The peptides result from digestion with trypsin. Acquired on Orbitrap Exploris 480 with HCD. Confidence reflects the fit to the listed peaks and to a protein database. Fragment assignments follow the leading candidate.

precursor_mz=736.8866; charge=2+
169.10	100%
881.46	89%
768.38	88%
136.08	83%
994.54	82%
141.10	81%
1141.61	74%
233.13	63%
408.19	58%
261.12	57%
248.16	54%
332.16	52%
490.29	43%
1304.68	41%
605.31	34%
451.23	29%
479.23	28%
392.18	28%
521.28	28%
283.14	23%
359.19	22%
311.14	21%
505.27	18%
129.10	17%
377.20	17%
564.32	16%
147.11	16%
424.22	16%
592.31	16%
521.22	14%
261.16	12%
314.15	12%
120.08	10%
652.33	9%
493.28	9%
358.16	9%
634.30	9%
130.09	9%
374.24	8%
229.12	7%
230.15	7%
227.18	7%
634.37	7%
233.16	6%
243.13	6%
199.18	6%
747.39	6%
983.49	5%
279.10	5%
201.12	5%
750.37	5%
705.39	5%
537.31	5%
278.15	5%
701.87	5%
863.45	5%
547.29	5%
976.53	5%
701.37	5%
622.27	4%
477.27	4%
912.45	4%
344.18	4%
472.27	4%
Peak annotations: y1+ +K = 147.11 | y2+ +T = 248.16 | y3+ +E = 377.20 | y4+ +L = 490.29 | y5+ +D = 605.31 | y6+ +Y = 768.38 | y7+ +I = 881.46 | y8+ +L = 994.54 | y9+ +F = 1141.61 | y10+ +Y = 1304.68 | y11++ +P = 701.37 | b2+ +AP = 169.10 | b3+ +Y = 332.16 | b4+ +F = 479.23 | b5+ +L = 592.31 | b6+ +I = 705.39 | b8+ +YD = 983.49 | y1-H2O+ = 129.10 | y1-NH3+ = 130.09 | y2-H2O+ = 230.15 | y3-H2O+ = 359.19 | y4-H2O+ = 472.27 | y6-H2O+ = 750.37 | y7-H2O+ = 863.45 | y8-H2O+ = 976.53 | b3-H2O+ = 314.15 | a2+ = 141.10 | a4+ = 451.23 | a5+ = 564.32 | LI-CO internal = 199.18 | DL-CO internal = 201.12 | LI internal = 227.18 | DL internal = 229.12 | PY-CO internal = 233.13 | FL-CO internal = 233.16 | LE internal = 243.13 | PY internal = 261.12 | FL internal = 261.16 | YD internal = 279.10 | YF-CO internal = 283.14 | YF internal = 311.14 | LET internal = 344.18 | DLE internal = 358.16 | FLI internal = 374.24 | IYD internal = 392.18 | PYF internal = 408.19 | YFL internal = 424.22 | LIYD internal = 505.27 | YDLE internal = 521.22 | PYFL internal = 521.28 | YFLI internal = 537.31 | Imm-F = 120.08 | Imm-Y = 136.08 | y11++ M+1 = 701.87
Best hit: APYFLIYDLETK, 0.99
Chemical formula: C72H105N13O20
Matched intensity: 96%
Order not fixed by the main ion series: none